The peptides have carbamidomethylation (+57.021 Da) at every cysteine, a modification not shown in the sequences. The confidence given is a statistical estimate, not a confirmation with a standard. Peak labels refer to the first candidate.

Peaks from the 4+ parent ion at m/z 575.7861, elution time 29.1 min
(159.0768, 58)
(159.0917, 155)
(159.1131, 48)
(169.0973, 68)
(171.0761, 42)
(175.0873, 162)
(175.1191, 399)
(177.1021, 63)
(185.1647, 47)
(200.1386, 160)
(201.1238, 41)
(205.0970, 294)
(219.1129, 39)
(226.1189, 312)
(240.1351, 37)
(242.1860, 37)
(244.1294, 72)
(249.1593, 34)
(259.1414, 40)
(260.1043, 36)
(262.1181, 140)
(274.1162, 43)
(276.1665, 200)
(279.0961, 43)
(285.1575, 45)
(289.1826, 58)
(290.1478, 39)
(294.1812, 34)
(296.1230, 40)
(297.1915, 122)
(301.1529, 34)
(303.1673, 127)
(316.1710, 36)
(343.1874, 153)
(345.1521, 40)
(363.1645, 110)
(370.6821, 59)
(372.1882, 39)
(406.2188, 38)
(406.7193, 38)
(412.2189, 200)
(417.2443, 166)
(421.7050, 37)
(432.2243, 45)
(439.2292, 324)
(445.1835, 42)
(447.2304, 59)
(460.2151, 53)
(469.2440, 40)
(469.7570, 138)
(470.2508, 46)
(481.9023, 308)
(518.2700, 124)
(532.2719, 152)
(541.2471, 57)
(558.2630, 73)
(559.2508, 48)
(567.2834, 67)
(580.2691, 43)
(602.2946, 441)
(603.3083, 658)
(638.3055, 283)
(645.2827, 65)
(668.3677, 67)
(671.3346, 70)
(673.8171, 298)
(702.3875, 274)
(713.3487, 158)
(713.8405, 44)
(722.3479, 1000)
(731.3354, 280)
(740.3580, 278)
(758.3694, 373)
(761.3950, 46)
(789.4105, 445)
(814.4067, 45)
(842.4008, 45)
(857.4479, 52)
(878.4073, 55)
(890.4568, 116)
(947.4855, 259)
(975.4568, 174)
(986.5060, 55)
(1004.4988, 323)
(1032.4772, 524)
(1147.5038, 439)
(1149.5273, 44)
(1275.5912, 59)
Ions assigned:
159.0768: int. AS
169.0973: int. PA
175.1191: y1
200.1386: int. AK
242.1860: b2
244.1294: int. KD
259.1414: y2-NH3
276.1665: y2
297.1915: int. PAK
301.1529: int. KDG
370.6821: b7-H2O(2+)
372.1882: int. KQD
412.2189: int. PAKD
439.2292: y3
469.2440: int. PAKDG
481.9023: y12(3+)
602.2946: y4
638.3055: y10(2+)
671.3346: b6
673.8171: y11(2+)
713.3487: y12-H2O(2+)
713.8405: y12-NH3(2+)
722.3479: y12(2+)
731.3354: y5
740.3580: b7-H2O
758.3694: b7
842.4008: y15-NH3(2+)
878.4073: y6
975.4568: y7
1032.4772: y8
1147.5038: y9
1275.5912: y10
Sequence: IKQDDASVPAKDGPFEYYTR
Confidence: very high
Chemical formula: C103H154N26O34; Monoisotopic mass: 2299.1121 Da; Precursor mass error: +1.4 ppm; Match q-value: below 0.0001; Protein match: Protease II PtrB (ptrB, A0A0H3C724); Protein positions: 116-135; Taxon: Caulobacter vibrioides; Neutral mass: 2299.115 Da; Order not fixed by the main ion series: I1-K2, Q3-A6
Likely co-fragmented peptide: FGGTSVADLER (2+), giving b2 205.0970, b3 262.1181, b4 363.1645, y3 417.2443, y4 532.2719, y5 603.3083, y7 789.4105, y8 890.4568, y10 1004.4988

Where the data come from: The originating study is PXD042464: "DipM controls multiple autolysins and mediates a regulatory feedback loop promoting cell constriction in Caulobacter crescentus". The sample was sourced from Caulobacter vibrioides. Sample details: strain: NA1000 derivative; material: cells; extract: anti-FLAG co-immunoprecipitation after formaldehyde crosslinking. Digested with trypsin. Spectra were acquired by HCD fragmentation; the instrument was Q Exactive Plus.